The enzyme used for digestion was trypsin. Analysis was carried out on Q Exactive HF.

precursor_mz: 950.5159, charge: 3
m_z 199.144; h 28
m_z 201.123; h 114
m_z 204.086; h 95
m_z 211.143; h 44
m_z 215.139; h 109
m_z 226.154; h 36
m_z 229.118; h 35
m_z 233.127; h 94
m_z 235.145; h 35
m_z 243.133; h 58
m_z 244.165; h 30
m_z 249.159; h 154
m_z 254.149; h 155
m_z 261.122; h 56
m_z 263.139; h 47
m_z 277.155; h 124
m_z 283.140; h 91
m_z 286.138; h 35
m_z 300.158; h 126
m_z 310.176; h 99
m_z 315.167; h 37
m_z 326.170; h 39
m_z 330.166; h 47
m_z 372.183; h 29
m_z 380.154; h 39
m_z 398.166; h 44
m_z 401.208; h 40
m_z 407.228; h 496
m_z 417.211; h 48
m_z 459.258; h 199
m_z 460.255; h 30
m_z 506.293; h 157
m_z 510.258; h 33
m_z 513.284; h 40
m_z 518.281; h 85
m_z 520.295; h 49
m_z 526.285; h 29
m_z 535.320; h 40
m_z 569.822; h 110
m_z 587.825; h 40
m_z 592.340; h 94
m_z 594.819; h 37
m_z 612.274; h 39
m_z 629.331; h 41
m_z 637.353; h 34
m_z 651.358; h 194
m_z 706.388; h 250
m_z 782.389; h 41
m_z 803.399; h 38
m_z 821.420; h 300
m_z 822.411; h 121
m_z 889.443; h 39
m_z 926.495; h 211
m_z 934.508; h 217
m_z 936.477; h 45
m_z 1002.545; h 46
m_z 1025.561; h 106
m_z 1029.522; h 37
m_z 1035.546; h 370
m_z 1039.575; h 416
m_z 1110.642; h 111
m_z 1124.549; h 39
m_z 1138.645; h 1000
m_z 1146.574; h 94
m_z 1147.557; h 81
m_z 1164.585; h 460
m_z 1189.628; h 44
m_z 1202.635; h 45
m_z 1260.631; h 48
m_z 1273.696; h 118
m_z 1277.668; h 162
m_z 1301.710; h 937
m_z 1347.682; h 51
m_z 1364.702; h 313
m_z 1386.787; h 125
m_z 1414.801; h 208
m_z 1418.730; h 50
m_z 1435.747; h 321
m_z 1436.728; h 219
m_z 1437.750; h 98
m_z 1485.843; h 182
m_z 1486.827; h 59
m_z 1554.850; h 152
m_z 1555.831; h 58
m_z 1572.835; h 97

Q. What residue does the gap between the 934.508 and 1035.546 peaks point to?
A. The two peaks differ by 101.038; this matches threonine (T), residue mass 101.048.

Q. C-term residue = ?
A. Residue: lysine (K).

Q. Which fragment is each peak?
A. y2 +YK (310.176), y3 +P (407.228), y4 +K (535.320), y5 +G (592.340), y6 +N (706.388), y7 +D (821.420), y8 +L (934.508), y9 +T (1035.546), y9(2+) (518.281), y10 +E (1164.585), y11 +L (1277.668), y12 +S (1364.702), y13 +A (1435.747), b3 +LAD (300.158), b8 (926.495), b9 +I (1039.575), b9(2+) (520.295), b10 +V (1138.645), b10(2+) (569.822), b11 +Y (1301.710), b11(2+) (651.358), b12 +I (1414.801), b13 +A (1485.843), b14 +S (1572.835), y7-H2O (803.399), y10-H2O (1146.574), y10-NH3 (1147.557), y11-NH3 (1260.631), y12-NH3 (1347.682), y13-NH3 (1418.730), b6-H2O (637.353), b14-H2O (1554.850), b14-NH3 (1555.831), internal SL (201.123), internal TL (215.139), internal KP (226.154), internal DL (229.118), internal PY-CO (233.127), internal VY-CO (235.145), internal IE (243.133), internal YI-CO (249.159), internal PY (261.122), internal VY (263.139), internal YI (277.155), internal SLE (330.166)

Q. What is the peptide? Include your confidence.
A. LADLIERDIVYIASLETLDNGKPYK, probability 99%

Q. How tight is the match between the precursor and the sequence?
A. We calculate m/z 950.5147, so the error is +1.3 ppm.

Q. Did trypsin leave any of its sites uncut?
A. 1 (after R7).